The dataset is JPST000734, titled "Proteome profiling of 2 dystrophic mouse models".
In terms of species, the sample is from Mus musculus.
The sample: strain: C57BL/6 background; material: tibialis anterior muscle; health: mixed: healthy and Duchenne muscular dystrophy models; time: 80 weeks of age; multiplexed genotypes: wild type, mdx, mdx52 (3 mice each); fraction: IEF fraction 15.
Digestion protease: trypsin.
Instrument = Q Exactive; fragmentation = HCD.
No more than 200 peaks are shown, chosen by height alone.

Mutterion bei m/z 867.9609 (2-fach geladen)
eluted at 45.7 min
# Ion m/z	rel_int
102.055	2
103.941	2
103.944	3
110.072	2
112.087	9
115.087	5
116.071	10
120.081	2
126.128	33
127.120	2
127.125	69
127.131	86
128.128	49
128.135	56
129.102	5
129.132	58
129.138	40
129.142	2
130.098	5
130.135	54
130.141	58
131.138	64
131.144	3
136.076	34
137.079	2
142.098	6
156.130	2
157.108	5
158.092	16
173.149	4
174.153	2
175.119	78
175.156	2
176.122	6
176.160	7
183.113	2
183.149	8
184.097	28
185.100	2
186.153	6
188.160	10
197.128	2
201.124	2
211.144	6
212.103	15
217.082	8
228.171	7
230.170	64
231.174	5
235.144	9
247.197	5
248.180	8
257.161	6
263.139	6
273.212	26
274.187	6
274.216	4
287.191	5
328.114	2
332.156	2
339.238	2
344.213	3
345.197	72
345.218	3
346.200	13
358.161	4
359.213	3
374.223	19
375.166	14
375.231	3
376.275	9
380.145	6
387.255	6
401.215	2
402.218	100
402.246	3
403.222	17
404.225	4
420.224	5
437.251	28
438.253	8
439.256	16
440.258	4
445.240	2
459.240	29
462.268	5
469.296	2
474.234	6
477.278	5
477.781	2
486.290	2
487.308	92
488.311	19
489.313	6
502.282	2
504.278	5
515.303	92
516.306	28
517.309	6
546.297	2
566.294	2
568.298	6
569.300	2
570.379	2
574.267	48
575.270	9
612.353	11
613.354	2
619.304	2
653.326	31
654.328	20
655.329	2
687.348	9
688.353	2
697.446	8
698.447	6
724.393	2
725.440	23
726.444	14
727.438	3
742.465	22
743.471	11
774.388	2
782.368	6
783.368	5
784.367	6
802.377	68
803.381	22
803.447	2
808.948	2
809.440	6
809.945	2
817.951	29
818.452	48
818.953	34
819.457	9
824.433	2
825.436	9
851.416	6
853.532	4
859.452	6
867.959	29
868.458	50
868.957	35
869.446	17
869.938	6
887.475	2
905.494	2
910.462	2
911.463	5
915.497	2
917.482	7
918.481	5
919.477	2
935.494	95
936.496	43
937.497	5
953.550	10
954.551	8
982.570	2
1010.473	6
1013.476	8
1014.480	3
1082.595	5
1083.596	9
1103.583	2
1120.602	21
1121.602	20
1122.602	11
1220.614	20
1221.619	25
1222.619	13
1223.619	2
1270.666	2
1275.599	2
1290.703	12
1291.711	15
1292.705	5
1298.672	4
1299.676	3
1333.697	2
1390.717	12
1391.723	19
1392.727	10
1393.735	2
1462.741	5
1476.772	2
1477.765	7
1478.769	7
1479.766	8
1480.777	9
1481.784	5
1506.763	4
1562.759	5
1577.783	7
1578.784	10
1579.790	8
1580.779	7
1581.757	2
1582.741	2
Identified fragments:
  402.218 b2
  487.308 a3
  515.303 b3
  127.131 tag reporter
  175.119 y1
  345.197 b1
  127.125 tag reporter
  131.138 tag reporter
  230.170 intact tag
  130.141 tag reporter
  129.132 tag reporter
  128.135 tag reporter
  130.135 tag reporter
  868.458 p++ M+1
  128.128 tag reporter
  129.138 tag reporter
  868.957 p++ M+2
  136.076 imm. Y
  126.128 tag reporter
  653.326 y5
  867.959 p++
  437.251 y3
  516.306 b3 M+1
  1221.619 y9 M+1
  725.440 b5
  1220.614 y9
  654.328 y5 M+1
  488.311 a3 M+1
  1391.723 y11 M+1
  374.223 a2
  403.222 b2 M+1
  439.256 internal-PLK(+100.02)
  158.092 y1-NH3
  726.444 b5 M+1
  346.200 b1 M+1
  1222.619 y9 M+2
  1390.717 y11
  612.353 b4
  1392.727 y11 M+2
  953.550 b6
  235.144 internal-YV-CO
  112.087 imm. R-NH3
  687.348 y11-NH3++
  697.446 a5
  438.253 y3 M+1
  183.149 internal-LP-CO
  217.082 internal-ES
  954.551 b6 M+1
  698.447 a5 M+1
  274.187 y2
  211.144 internal-LP
  784.367 internal-PLK(+100.02)ESE
  517.309 b3 M+2
  380.145 internal-SEY
  568.298 internal-PLK(+100.02)E
  782.368 y6
  263.139 internal-YV
  489.313 a3 M+2
  859.452 p-NH3++
  1010.473 y7
  257.161 y2-NH3
  176.122 y1 M+1
  157.108 y1-H2O
  231.174 intact tag M+1
  1082.595 b7
  783.368 y6 M+1
  420.224 y3-NH3
  477.278 b6++
  440.258 internal-PLK(+100.02) M+1
  358.161 internal-K(+100.02)E
  1298.672 b9
  404.225 b2 M+2
  131.144 tag reporter
  1299.676 b9 M+1
  613.354 b4 M+1
  569.300 internal-PLK(+100.02)E M+1
  129.142 tag reporter
  566.294 y4
  1223.619 y9 M+3
  1270.666 a9
  655.329 internal-PLK(+100.02)ES
  1333.697 y10
  127.120 tag reporter
  477.781 b6++ M+1
  1393.735 y11 M+3
  102.055 imm. E
  137.079 imm. Y M+1
Peptide: (+229.16)-DGLPLK(+100.02)ESEYVR
Probability: 90%
Chemical formula: C74[13C]4H124N17[15N]O26 | Precursor error: +1.9 ppm | Explained intensity: 64% | Bonds covered: 11 of 11 | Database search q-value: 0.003 | Source protein: Titin (Ttn, A2ASS6) | Organism: Mus musculus | Observed mass: 1733.907 Da